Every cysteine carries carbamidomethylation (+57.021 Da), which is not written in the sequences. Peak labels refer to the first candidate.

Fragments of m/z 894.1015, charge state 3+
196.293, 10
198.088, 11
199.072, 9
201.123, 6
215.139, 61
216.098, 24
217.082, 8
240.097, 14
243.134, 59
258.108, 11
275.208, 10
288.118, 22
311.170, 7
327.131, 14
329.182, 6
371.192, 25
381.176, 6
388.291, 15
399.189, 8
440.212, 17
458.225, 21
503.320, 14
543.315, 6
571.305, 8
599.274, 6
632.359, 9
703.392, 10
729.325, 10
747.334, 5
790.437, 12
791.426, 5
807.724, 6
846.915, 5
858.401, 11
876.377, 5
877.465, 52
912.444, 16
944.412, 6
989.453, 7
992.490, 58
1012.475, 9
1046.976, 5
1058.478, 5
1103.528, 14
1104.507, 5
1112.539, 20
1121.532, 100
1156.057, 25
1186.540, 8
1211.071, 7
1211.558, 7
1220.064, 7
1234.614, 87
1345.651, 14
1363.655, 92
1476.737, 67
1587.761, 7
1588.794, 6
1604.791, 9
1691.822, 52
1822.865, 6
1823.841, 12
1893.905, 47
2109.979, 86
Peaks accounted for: 275.208 -> y2 | 388.291 -> y3 | 503.320 -> y4 | 632.359 -> y5 | 703.392 -> y6 | 790.437 -> y7 | 877.465 -> y8 | 992.490 -> y9 | 1121.532 -> y10 | 1234.614 -> y11 | 1363.655 -> y12 | 1476.737 -> y13 | 1604.791 -> y14 | 1691.822 -> y15 | 1822.865 -> y16 | 1893.905 -> y17 | 2109.979 -> y19 | 243.134 -> b2 | 371.192 -> b3 | 458.225 -> b4 | 571.305 -> b5 | 989.453 -> b9 | 1103.528 -> y10-H2O | 1104.507 -> y10-NH3 | 1345.651 -> y12-H2O | 1587.761 -> y14-NH3 | 1046.976 -> y19-NH3(2+) | 1211.071 -> y22-NH3(2+) | 440.212 -> b4-H2O | 1058.478 -> b10-H2O | 1186.540 -> b11-H2O | 215.139 -> a2 | 543.315 -> a5 | 198.088 -> QS-H2O internal | 199.072 -> SE-H2O internal | 201.123 -> SL internal | 216.098 -> QS internal | 217.082 -> SE internal | 240.097 -> EQ-H2O internal | 258.108 -> EQ internal | 288.118 -> SEA internal | 311.170 -> QSL-H2O internal | 329.182 -> QSL internal
Peptide: IEQSLSEAMSQLEIEDSSAEDLKK
Confidence: 0.99
Modified residues: none
Theoretical neutral mass: 2679.2797 Da
Bond coverage: 20 of 23
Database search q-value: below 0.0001
Species: Sordaria macrospora
Stretches of unproven order: I1-E2, S6-E7

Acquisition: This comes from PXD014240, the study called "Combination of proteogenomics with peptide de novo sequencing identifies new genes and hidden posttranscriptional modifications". Sample organism: Sordaria macrospora. Sample details: strain: R19027 (wild type); genotype: wild type; genome: PRJNA391581; material: mycelium; time: 7 days; medium: BMM liquid medium; method: trypsin digestion, pH 8. Enzymatic digestion was performed using trypsin.